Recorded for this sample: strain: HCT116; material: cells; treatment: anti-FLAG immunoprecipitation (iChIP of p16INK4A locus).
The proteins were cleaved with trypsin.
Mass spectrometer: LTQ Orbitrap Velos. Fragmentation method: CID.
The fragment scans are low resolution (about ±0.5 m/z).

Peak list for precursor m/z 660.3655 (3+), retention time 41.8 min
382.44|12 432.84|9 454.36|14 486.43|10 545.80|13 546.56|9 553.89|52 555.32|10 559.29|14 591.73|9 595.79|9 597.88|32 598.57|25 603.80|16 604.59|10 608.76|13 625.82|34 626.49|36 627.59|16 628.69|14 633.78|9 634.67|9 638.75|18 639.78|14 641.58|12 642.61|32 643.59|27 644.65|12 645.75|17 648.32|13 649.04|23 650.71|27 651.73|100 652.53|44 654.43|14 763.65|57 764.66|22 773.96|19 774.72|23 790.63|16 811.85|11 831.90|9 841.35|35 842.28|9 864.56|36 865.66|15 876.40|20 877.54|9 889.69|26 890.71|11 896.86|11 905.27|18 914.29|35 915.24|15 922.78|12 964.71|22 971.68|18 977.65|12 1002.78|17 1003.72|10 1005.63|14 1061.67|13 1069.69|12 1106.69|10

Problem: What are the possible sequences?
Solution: GLQK[+6.0201]EEVVLLTHGDSVDK[+6.0201]
Confidence: very strong, 99%
Also possible: none close

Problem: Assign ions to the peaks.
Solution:
y4+: 454.36
y6+: 626.49
y8+: 864.56
y9+: 977.65
y15++: 841.35
b7+: 790.63
b8+: 889.69
b9+: 1002.78
b17++: 914.29
b14++ or y7+: 763.65
y16++ or b17-H2O++: 905.27
y6+ M+1: 627.59
y8+ M+1: 865.66
b8+ M+1: 890.71
b9+ M+1: 1003.72

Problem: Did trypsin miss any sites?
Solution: Count: 0.